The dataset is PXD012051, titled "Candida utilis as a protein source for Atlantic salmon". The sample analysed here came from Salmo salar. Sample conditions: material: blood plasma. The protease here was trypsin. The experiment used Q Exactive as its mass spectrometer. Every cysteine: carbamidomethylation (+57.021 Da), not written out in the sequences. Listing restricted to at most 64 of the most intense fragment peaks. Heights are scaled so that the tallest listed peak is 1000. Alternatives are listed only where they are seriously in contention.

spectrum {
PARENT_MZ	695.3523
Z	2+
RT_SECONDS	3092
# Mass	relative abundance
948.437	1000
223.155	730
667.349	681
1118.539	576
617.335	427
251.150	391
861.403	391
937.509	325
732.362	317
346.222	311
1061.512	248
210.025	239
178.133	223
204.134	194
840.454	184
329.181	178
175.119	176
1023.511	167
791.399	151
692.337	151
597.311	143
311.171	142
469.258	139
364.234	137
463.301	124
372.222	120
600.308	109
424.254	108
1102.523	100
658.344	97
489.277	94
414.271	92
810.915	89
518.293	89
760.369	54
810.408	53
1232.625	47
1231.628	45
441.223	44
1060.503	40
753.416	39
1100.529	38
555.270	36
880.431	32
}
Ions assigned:
175.119 → y1
311.171 → b4-H2O
329.181 → b4
424.254 → b5-H2O
489.277 → y4
600.308 → y5-NH3
617.335 → y5
658.344 → b7
732.362 → y6
861.403 → y7
948.437 → y8
1061.512 → y9
1100.529 → y10-H2O
1118.539 → y10
1231.628 → y11
1232.625 → y11 isotope
Candidate: GTLGLSEDQSNIR (very high, 99%)
Modified residues: none; Chemical formula: C56H96N18O23; Precursor mass error: +0.3 ppm; Bond coverage: 9 of 12; Source protein: Protein HEG isoform X1 (LOC106582283, A0A1S3NZ72); Neutral mass: 1388.690 Da